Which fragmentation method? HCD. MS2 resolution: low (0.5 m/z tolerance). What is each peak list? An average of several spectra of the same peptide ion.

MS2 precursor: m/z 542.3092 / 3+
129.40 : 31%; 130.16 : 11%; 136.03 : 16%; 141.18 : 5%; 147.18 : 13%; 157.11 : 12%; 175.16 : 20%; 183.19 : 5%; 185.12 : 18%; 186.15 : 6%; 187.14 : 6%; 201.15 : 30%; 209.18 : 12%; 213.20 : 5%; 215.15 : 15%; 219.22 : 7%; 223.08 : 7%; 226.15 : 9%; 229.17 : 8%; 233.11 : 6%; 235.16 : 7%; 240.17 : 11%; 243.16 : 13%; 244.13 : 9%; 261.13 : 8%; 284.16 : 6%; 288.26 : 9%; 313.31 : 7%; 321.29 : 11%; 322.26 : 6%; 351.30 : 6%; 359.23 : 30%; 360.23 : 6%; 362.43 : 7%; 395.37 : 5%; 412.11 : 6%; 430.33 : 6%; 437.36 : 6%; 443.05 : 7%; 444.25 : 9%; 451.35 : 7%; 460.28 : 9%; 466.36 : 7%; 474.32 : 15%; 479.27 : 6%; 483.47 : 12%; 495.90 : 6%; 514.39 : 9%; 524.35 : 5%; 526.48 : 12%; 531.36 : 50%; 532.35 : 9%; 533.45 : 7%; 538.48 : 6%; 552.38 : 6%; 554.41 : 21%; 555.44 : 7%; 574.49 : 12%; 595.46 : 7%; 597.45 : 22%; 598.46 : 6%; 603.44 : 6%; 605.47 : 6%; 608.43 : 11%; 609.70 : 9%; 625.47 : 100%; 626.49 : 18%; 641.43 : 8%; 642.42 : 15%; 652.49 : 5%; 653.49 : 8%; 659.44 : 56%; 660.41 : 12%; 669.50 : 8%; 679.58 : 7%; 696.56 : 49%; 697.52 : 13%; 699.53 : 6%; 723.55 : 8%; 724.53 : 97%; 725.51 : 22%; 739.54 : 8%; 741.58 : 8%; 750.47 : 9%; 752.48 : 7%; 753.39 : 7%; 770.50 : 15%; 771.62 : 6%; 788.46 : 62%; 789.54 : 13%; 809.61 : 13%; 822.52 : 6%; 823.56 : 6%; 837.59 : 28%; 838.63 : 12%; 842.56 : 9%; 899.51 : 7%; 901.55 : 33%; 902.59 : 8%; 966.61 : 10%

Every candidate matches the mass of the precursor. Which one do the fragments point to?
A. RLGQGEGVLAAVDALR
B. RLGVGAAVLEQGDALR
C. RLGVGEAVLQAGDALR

Answer: B, RLGVGAAVLEQGDALR. Matched ions (b and y): 11 for A, 20 for B and 10 for C.

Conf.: 99%
Peak identities: {"175.16": "y1", "288.26": "y2", "359.23": "y3", "474.32": "y4", "531.36": "y5", "659.44": "y6", "788.46": "y7", "901.55": "y8", "451.35": "y8++", "554.41": "b6", "625.47": "b7", "724.53": "b8", "837.59": "b9", "966.61": "b10", "642.42": "y6-NH3", "466.36": "b5-NH3", "608.43": "b7-NH3", "597.45": "a7", "360.23": "y3 isotope", "532.35": "y5 isotope", "555.44": "b6 isotope", "626.49": "b7 isotope", "660.41": "y6 isotope", "725.51": "b8 isotope", "789.54": "y7 isotope", "838.63": "b9 isotope", "902.59": "y8 isotope"}